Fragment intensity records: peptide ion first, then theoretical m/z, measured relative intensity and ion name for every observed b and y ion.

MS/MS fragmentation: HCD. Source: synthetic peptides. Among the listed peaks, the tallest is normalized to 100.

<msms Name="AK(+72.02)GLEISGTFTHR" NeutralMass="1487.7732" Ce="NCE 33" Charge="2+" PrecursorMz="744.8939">
<mz>175.119 272.160 312.178 329.182 386.216 413.226 442.266 560.294 571.309 661.342 709.375 718.363 805.395 918.479 1047.522 1160.606 1217.627</mz>
<intensity>34 50 10 77 4 7 12 8 7 5 4 30 95 65 71 16 100</intensity>
<ann>"y1" "b2" "y2" "b3" "b7^2" "y3" "b4" "y4" "b5" "y5" "y12^2" "y6" "y7" "y8" "y9" "y10" "y11"</ann>
</msms>

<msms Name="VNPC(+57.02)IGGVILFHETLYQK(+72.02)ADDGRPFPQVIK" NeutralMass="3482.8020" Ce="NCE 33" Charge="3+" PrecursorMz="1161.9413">
<mz>147.113 214.119 244.166 260.197 311.171 359.265 471.202 487.324 521.314 578.827 584.286 584.377 636.341 641.308 671.859 731.445 771.917 828.498 835.947 910.482 917.478 974.020 984.599 1023.566 1024.544 1041.620 1089.066 1156.647 1157.595 1231.129 1250.612 1271.674 1287.671 1342.711 1344.213 1393.747 1422.258 1450.769 1507.311 1542.828 1587.326 1670.886 1833.949 1947.033</mz>
<intensity>26 69 2 27 9 11 6 1 25 14 6 35 4 49 4 2 3 23 3 15 7 2 3 5 8 100 9 47 50 41 9 34 35 37 38 9 21 93 45 27 6 19 21 7</intensity>
<ann>"y1" "b2" "y4^2" "y2" "b3" "y3" "b4" "y4" "y9^2" "y10^2" "b5" "y5" "y11^2" "b6" "y12^2" "y6" "y13^2" "y7" "y14^2" "b9" "y15^2" "y16^2" "y8" "b10" "y17^2" "y9" "y18^2" "y10" "y19^2" "y20^2" "b22^2" "y11" "y21^2" "y12" "y22^2" "y23^2" "y24^2" "y25^2" "y26^2" "y13" "y27^2" "y14" "y15" "y16"</ann>
</msms>

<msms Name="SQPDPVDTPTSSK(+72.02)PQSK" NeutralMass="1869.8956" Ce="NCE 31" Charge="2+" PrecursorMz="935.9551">
<mz>147.113 216.098 234.145 313.151 362.203 428.178 459.256 525.230 566.796 624.299 624.309 659.372 722.370 755.357 779.883 828.410 833.436 840.373 934.484 937.426 1031.537 1132.584 1247.611 1346.680 1412.654 1443.733 1509.707 1655.812</mz>
<intensity>23 94 63 13 2 8 100 6 4 7 7 11 71 1 5 45 3 10 2 18 86 29 29 5 3 36 1 12</intensity>
<ann>"y1" "b2" "y2" "b3" "y3" "b4" "y4" "b5" "y10^2" "b6" "y11^2" "y5" "y13^2" "b14^2" "y14^2" "y15^2" "y7" "b8" "y8" "b9" "y9" "y10" "y11" "y12" "b13" "y13" "b14" "y15"</ann>
</msms>

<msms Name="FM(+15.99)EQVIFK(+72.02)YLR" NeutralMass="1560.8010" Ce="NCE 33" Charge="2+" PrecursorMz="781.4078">
<mz>175.119 288.203 295.111 424.154 451.266 651.382 798.451 911.535 1010.603 1138.662 1267.704</mz>
<intensity>100 2 4 3 2 3 5 9 7 2 13</intensity>
<ann>"y1" "y2" "b2" "b3" "y3" "y4" "y5" "y6" "y7" "y8" "y9"</ann>
</msms>

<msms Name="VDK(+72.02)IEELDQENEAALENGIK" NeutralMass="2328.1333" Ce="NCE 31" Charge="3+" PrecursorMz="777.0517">
<mz>147.113 159.113 208.113 260.197 317.218 329.176 372.716 393.698 408.235 415.219 431.261 450.240 507.753 528.303 560.304 571.782 594.299 657.345 673.388 744.425 757.846 772.384 793.365 815.462 885.426 899.472 901.426 944.505 949.947 1014.499 1058.026 1058.548 1142.558 1187.590 1271.600</mz>
<intensity>28 1 1 4 15 4 1 1 1 100 26 2 1 25 28 4 3 15 32 59 2 1 2 50 1 9 1 18 3 7 1 20 41 1 3</intensity>
<ann>"y1" "y3^2" "b3^2" "y2" "y3" "b5^2" "y7^2" "b6^2" "y8^2" "b3" "y4" "b7^2" "b8^2" "b4" "y5" "b9^2" "y11^2" "b5" "y6" "y7" "b12^2" "y14^2" "b13^2" "y8" "b15^2" "b7" "y16^2" "y9" "b16^2" "b8" "y18^2" "y10" "b9" "y11" "b10"</ann>
</msms>

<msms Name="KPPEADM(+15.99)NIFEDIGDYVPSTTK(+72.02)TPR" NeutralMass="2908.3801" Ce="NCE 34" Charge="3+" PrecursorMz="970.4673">
<mz>175.119 272.172 373.219 480.261 506.742 702.311 862.463 899.393 959.516 1012.477 1058.584 1393.696 1403.615 1516.699</mz>
<intensity>30 15 5 6 5 5 10 7 100 20 7 15 8 7</intensity>
<ann>"y1" "y2" "y3" "y8^2" "b9^2" "b12^2" "y7" "b8" "y8" "b9" "y9" "y12" "b12" "b13"</ann>
</msms>

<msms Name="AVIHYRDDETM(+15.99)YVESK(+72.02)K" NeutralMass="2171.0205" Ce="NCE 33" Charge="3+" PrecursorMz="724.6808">
<mz>147.113 171.113 284.197 347.229 421.256 428.227 434.261 485.741 486.739 537.263 550.262 563.304 584.319 600.786 601.784 662.372 674.304 755.835 794.862 805.369 825.435 869.891 876.393 913.407 944.923 970.474 972.471 1001.465 1073.518 1099.517 1200.564 1202.561 1347.600</mz>
<intensity>62 100 11 59 25 9 96 32 5 6 19 97 5 40 6 91 71 36 9 17 87 12 83 94 85 52 19 48 12 27 11 13 11</intensity>
<ann>"y1" "b2" "b3" "y2" "b4" "b7^2" "y3" "b8^2" "y7^2" "y8^2" "b9^2" "y4" "b5" "b10^2" "y9^2" "y5" "b11^2" "b12^2" "y12^2" "b13^2" "y6" "b14^2" "y13^2" "b15^2" "y14^2" "b8" "y7" "y15^2" "y8" "b9" "b10" "y9" "b11"</ann>
</msms>

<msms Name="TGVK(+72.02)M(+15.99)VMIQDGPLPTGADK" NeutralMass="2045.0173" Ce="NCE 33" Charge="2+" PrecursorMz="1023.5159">
<mz>147.113 159.076 258.145 262.140 333.177 390.198 458.261 491.246 588.299 605.296 673.328 701.383 704.365 798.436 835.405 855.457 948.489 970.484 1098.543 1211.627 1342.667 1441.736 1588.771</mz>
<intensity>12 3 14 8 4 17 17 6 100 11 2 2 15 11 9 49 4 18 17 22 29 18 5</intensity>
<ann>"y1" "b2" "b3" "y2" "y3" "y4" "b4" "y5" "y6" "b5" "b12^2" "y7" "b6" "y8" "b7" "y9" "b8" "y10" "y11" "y12" "y13" "y14" "y15"</ann>
</msms>

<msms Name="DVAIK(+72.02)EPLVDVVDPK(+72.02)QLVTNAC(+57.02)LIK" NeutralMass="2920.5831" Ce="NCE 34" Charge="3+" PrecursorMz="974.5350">
<mz>147.113 215.103 260.197 286.140 399.224 599.340 728.383</mz>
<intensity>53 72 39 100 33 22 39</intensity>
<ann>"y1" "b2" "y2" "b3" "b4" "b5" "b6"</ann>
</msms>

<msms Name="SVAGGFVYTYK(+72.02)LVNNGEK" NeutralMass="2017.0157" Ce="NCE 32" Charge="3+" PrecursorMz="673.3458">
<mz>147.113 187.108 258.145 276.155 315.166 447.220 519.256 561.263 568.801 618.325 619.325 660.331 679.853 700.856 729.387 773.415 781.388 786.409 852.436 871.941 916.465 973.531 1136.595 1237.642 1400.706 1499.774 1685.853</mz>
<intensity>100 80 25 15 5 21 8 52 15 7 3 37 3 2 2 91 5 3 6 3 1 29 6 10 11 2 1</intensity>
<ann>"y1" "b2" "b3" "y2" "b4" "y4" "b6" "y5" "y9^2" "b7" "y10^2" "y6" "b12^2" "y11^2" "b13^2" "y7" "b8" "b14^2" "y14^2" "b16^2" "y16^2" "y8" "y9" "y10" "y11" "y12" "b15"</ann>
</msms>

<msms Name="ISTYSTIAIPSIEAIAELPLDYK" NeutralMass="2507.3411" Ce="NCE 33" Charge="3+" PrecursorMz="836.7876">
<mz>147.113 201.123 302.171 310.176 425.203 465.234 538.287 635.340 653.314 748.424 766.398 836.464 837.435 877.467 948.504 950.519 1061.588 1132.625 1134.604 1261.667 1558.836</mz>
<intensity>18 24 9 30 18 3 3 100 7 25 4 24 29 27 52 19 22 15 5 12 5</intensity>
<ann>"y1" "b2" "b3" "y2" "y3" "b4" "y4" "y5" "b6" "y6" "b7" "y15^2" "b8" "y7" "y8" "b9" "y9" "y10" "b11" "y11" "y14"</ann>
</msms>

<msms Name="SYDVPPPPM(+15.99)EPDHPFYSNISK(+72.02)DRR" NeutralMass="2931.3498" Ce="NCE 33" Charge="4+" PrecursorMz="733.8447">
<mz>166.114 175.119 251.103 331.220 366.130 423.743 465.198 485.584 524.281 531.271 601.964 605.812 679.347 693.990 726.341 727.873 733.395 758.692 791.043 796.402 823.394 902.442 966.964 1040.481 1047.554 1089.008 1137.534 1186.060 1591.798</mz>
<intensity>9 12 29 17 100 2 5 10 2 4 4 6 4 2 19 26 17 56 30 40 33 19 5 4 3 12 14 3 4</intensity>
<ann>"y2^2" "y1" "b2" "y2" "b3" "y6^2" "b4" "y11^3" "y8^2" "y12^3" "y14^3" "y9^2" "y10^2" "y16^3" "y17^3" "y11^2" "y5" "y18^3" "y19^3" "y12^2" "y20^3" "y14^2" "y15^2" "y16^2" "y8" "y17^2" "y18^2" "y19^2" "y12"</ann>
</msms>

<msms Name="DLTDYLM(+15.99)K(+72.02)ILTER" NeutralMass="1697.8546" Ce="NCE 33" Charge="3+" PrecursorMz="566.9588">
<mz>175.119 229.118 304.162 405.209 518.293 631.377 721.340 831.493 868.376</mz>
<intensity>22 8 8 35 100 40 4 20 8</intensity>
<ann>"y1" "b2" "y2" "y3" "y4" "y5" "b6" "y6" "b7"</ann>
</msms>

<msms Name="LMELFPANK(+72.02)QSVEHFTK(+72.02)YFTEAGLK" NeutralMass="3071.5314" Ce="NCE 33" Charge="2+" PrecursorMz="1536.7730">
<mz>147.113 245.132 260.197 317.218 374.174 388.255 487.258 517.298 618.346 765.414 928.477 1136.068 1220.113 1229.641 1293.647 1376.710 1513.769 1642.811 1828.912</mz>
<intensity>17 48 8 28 100 44 22 15 25 25 16 12 49 19 11 13 23 18 11</intensity>
<ann>"y1" "b2" "y2" "y3" "b3" "y4" "b4" "y5" "y6" "y7" "y8" "y18^2" "y20^2" "y10" "y21^2" "y11" "y12" "y13" "y15"</ann>
</msms>